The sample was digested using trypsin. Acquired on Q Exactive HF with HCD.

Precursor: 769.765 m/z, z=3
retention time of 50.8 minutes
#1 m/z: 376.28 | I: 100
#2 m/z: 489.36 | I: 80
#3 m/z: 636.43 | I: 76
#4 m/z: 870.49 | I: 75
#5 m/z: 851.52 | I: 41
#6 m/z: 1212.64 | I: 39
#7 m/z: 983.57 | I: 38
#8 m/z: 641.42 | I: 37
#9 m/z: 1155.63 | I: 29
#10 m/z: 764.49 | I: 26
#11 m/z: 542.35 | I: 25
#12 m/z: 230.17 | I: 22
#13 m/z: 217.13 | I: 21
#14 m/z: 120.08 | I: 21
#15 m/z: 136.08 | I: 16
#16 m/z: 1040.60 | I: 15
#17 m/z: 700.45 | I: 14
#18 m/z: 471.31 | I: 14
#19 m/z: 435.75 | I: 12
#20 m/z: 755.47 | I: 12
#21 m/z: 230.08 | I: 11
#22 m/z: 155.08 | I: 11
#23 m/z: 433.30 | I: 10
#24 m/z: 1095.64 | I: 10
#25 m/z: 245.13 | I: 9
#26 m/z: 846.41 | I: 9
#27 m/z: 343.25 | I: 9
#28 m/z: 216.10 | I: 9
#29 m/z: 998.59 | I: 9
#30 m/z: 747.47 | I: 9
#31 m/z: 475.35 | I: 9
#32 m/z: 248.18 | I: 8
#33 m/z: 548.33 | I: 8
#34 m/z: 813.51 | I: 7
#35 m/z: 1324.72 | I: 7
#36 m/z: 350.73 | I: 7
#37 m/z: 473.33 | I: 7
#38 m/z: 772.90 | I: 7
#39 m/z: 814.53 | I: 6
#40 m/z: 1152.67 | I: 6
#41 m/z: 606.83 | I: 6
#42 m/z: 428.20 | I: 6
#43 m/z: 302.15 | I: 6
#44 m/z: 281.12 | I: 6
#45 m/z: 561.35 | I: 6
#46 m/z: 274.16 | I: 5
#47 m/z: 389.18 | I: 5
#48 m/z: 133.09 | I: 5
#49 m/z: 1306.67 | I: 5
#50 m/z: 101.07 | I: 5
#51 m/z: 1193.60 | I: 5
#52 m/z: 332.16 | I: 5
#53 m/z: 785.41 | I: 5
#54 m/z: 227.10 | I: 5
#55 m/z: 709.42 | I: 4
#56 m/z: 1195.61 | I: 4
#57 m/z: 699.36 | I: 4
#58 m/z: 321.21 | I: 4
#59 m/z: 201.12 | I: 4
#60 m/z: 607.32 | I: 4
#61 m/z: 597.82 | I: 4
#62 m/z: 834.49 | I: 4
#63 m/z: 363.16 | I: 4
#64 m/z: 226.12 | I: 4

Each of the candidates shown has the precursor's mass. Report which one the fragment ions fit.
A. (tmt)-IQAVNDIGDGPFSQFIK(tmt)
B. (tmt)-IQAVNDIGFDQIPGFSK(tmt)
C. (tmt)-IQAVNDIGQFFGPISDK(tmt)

Choose A, (tmt)-IQAVNDIGDGPFSQFIK(tmt).

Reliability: 0.99
Annotated peaks: 376.28 is y1, 489.36 is y2, 636.43 is y3, 764.49 is y4, 851.52 is y5, 998.59 is y6, 1095.64 is y7, 548.33 is y7^2+, 1152.67 is y8, 1324.72 is y10, 343.25 is b1, 471.31 is b2, 542.35 is b3, 641.42 is b4, 755.47 is b5, 870.49 is b6, 983.57 is b7, 1040.60 is b8, 1155.63 is b9, 1212.64 is b10, 747.47 is y4-NH3, 834.49 is y5-NH3, 1195.61 is b10-NH3, 155.08 is internal GP, 216.10 is internal SQ, 217.13 is internal PF-CO, 230.08 is internal ND, 245.13 is internal PF, 302.15 is internal GPF, 332.16 is internal PFS, 363.16 is internal FSQ, 389.18 is internal GPFS, 101.07 is imm. Q, 120.08 is imm. F, 230.17 is tag ion